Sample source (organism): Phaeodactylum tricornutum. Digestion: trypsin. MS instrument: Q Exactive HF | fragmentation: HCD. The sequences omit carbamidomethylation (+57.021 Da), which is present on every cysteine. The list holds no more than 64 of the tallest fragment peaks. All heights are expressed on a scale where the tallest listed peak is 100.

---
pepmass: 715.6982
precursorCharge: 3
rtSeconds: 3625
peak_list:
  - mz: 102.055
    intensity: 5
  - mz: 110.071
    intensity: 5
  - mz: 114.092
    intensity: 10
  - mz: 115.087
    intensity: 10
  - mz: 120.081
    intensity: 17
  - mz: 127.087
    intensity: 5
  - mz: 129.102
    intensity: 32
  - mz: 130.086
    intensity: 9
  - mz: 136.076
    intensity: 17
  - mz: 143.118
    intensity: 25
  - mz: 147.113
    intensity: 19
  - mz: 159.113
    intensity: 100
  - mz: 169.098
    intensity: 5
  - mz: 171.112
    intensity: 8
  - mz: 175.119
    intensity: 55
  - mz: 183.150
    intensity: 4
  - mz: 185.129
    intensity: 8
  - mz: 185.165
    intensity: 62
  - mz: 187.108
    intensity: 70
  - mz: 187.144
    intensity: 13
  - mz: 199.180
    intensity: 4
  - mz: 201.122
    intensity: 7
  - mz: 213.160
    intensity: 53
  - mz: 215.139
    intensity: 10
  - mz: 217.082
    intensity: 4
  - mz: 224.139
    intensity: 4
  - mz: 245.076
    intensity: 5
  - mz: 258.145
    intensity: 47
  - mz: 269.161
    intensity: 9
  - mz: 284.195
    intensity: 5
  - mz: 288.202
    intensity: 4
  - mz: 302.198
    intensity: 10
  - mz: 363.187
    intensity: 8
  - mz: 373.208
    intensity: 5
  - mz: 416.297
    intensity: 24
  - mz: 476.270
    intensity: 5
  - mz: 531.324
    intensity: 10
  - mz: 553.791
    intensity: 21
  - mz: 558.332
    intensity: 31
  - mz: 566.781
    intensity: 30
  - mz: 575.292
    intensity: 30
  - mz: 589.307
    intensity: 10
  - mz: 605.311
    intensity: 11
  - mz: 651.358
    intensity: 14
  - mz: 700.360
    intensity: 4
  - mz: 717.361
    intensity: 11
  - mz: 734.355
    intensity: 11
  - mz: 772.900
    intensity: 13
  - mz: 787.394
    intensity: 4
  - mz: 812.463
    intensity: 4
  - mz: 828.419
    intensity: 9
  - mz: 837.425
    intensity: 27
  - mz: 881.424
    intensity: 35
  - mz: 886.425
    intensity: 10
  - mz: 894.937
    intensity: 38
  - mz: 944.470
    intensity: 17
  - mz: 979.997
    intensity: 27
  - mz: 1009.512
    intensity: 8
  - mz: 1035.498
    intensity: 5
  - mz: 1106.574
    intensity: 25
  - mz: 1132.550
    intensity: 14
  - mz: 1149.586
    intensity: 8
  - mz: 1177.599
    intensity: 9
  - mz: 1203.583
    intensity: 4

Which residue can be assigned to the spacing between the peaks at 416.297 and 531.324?
Measured gap 115.027 versus residue mass 115.027: a match to aspartate (D).

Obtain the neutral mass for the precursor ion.
That works out to 2144.073 Da: (m/z − 1.00728) × 3.

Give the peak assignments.
102.055: E immonium | 143.118: int. VA-28 | 159.113: a2 | 169.098: b2-18 | 171.112: int. VA | 175.119: y1 | 187.108: b2 | 201.122: int. SI | 217.082: int. DE-28 | 245.076: int. DE | 258.145: b3 | 416.297: y3 | 531.324: y4 | 558.332: y9^2 | 651.358: y11^2 | 772.900: y13^2 | 828.419: y14-18^2 | 837.425: y14^2 | 886.425: y15-17^2 | 894.937: y15^2 | 944.470: y16^2 | 979.997: y17^2

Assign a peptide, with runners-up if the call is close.
#1 SVAVDENEADSIIRDDLKR - 0.99